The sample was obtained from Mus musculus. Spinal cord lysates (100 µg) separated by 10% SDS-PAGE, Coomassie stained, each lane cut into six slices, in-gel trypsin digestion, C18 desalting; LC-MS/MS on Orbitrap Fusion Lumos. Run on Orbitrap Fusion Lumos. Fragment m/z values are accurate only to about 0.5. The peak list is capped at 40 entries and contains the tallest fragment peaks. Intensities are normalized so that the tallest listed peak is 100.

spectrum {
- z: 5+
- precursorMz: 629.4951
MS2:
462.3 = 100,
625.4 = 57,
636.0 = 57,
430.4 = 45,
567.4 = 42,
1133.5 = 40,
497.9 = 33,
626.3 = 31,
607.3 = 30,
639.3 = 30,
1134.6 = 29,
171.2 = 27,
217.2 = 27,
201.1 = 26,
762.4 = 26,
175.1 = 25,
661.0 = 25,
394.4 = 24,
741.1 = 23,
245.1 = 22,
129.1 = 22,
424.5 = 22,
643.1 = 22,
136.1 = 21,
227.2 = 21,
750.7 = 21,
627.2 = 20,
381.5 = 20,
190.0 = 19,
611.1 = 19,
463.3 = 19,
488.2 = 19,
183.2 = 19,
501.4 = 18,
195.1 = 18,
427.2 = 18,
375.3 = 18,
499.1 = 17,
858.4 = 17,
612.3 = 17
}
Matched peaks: nothing assigned
Peptide call: none found
Observed mass: 3142.439 Da